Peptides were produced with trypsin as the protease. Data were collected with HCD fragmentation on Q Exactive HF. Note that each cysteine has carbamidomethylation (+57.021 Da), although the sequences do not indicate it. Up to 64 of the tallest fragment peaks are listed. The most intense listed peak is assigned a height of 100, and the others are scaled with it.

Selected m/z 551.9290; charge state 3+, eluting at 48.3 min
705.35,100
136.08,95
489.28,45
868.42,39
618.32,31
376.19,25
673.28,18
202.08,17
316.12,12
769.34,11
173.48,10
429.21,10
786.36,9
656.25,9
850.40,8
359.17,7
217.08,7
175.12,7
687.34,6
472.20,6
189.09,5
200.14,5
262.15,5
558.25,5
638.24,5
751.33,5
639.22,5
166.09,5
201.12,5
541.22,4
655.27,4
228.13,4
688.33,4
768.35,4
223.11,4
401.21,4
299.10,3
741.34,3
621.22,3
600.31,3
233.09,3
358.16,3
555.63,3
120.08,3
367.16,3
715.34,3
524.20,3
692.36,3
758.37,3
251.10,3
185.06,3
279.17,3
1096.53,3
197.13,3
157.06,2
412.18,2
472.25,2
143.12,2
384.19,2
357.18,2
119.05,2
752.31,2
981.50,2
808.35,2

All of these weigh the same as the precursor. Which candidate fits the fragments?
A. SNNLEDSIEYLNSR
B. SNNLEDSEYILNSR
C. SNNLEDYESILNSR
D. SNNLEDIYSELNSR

D. Count the b and y ions that match: 11 for A, 11 for B, 11 for C and 15 for D.

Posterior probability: 99%
Fragment ions:
y1: 175.12
y2: 262.15
y3: 376.19
y4: 489.28
y5: 618.32
y6: 705.35
y7: 868.42
y8: 981.50
y9: 1096.53
b2: 202.08
b3: 316.12
b4: 429.21
b5: 558.25
b6: 673.28
b7: 786.36
y3-NH3: 359.17
y4-NH3: 472.25
y5-H2O: 600.31
y6-H2O: 687.34
y6-NH3: 688.33
y7-H2O: 850.40
b2-NH3: 185.06
b3-NH3: 299.10
b4-NH3: 412.18
b5-NH3: 541.22
b6-H2O: 655.27
b6-NH3: 656.25
b7-H2O: 768.35
b7-NH3: 769.34
a4: 401.21
a7: 758.37
int SE-CO: 189.09
int NL-CO: 200.14
int SE: 217.08
int YS-CO: 223.11
int NL: 228.13
int YS-H2O: 233.09
int YS: 251.10
int NLE: 357.18
int LED: 358.16
int NLED: 472.20
Imm-Y: 136.08